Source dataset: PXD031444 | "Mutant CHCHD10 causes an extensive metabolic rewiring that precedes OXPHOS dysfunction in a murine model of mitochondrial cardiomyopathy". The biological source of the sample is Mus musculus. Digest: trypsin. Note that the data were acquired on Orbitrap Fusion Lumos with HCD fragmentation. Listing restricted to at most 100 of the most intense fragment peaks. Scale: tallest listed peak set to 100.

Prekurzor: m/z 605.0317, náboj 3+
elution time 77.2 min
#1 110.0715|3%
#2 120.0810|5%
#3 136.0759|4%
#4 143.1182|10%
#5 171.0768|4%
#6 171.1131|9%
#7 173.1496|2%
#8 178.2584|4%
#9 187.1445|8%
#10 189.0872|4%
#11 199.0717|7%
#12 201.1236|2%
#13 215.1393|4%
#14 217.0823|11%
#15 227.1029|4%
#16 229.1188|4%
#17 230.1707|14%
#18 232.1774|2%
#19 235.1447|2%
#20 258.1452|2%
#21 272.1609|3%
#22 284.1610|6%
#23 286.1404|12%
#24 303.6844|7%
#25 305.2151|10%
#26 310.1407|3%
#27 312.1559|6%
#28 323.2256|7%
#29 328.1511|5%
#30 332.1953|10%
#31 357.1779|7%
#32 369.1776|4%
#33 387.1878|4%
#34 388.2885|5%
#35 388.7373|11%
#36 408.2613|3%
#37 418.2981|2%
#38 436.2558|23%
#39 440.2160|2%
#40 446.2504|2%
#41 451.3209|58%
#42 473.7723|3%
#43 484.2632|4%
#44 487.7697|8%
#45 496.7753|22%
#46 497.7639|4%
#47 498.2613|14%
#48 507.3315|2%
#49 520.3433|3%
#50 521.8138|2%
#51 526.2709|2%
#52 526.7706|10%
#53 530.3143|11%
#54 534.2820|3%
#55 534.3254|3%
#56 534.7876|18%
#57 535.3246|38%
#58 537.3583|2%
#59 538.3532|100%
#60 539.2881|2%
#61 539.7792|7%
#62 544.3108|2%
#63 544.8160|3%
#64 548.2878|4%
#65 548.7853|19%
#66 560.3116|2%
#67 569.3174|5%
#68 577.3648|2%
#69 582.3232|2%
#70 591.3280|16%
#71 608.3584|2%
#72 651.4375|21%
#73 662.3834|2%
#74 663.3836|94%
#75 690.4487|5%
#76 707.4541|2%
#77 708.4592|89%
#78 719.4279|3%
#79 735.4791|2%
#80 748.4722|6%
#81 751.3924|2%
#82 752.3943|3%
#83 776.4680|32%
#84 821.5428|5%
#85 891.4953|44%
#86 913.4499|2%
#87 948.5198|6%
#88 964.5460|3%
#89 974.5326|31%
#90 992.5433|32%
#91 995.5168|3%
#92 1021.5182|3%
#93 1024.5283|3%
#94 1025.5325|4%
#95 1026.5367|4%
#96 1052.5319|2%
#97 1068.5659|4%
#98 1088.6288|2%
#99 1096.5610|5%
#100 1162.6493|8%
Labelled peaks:
451.3209,y1
538.3532,y2
651.4375,y3
708.4592,y4
821.5428,y5
436.2558,b1
535.3246,b2
663.3836,b4
776.4680,b5
891.4953,b6
992.5433,b7
1162.6493,b9
520.3433,y2-H2O
690.4487,y4-H2O
974.5326,b7-H2O
408.2613,a1
507.3315,a2
748.4722,a5
964.5460,a7
143.1182,VA-CO internal
171.1131,VA internal
187.1445,TI-CO internal
189.0872,DT-CO internal
199.0717,DT-H2O internal
201.1236,LS internal
215.1393,TI internal
217.0823,DT internal
229.1188,LD internal
258.1452,GLS internal
272.1609,TIG internal
286.1404,GLD internal
357.1779,AGLD internal
387.1878,GLDT internal
305.2151,cleaved tag
Suggested sequence: [+304.2071]-MVAGLDTIGLSK[+304.2071]
Est. probability: 99%
Also possible: none found
Precursor mass error: +3.1 ppm
Bonds covered: 10 of 11
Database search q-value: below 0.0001
Source protein: Leucine-rich PPR motif-containing protein, mitochondrial (Lrpprc, Q6PB66)
Position in protein: 1163-1174
Organism: Mus musculus